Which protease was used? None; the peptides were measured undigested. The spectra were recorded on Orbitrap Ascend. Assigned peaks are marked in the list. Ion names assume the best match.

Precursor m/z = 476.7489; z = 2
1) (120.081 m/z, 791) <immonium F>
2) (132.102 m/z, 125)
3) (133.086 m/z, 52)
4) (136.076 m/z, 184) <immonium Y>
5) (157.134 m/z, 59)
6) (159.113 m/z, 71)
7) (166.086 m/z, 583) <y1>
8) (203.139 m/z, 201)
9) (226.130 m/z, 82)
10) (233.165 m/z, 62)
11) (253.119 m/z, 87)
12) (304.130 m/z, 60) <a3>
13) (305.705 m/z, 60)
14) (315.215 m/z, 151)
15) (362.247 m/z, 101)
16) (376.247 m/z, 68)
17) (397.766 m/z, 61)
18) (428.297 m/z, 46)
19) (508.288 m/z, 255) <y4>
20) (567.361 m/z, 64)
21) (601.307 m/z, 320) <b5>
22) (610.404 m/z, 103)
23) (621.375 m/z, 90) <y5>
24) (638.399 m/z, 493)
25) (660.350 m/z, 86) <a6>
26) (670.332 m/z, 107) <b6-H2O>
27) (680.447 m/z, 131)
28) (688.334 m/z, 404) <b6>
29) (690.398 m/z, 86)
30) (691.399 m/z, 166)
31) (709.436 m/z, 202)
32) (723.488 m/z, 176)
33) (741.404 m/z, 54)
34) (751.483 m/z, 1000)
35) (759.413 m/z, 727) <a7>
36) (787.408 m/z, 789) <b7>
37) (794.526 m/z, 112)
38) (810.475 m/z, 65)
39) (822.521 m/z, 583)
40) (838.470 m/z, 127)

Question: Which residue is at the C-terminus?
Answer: Phenylalanine, symbol F.

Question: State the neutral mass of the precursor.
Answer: 951.483 Da [(m/z − 1.00728) × 2].

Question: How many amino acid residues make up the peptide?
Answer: Its length is 8 residues.

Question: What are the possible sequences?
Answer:
- [-17.0265]-QGYLRSVF (confidence 99%)

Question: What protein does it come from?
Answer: Large ribosomal subunit protein eL6 (RPL6, Q02878), residues 268 to 275.

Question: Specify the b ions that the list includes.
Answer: b5, b6 and b7.

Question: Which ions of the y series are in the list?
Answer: y1, y4 and y5.

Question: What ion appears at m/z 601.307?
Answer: m/z 601.307: b5, the first 5 residues (QGYLR), charge 1+.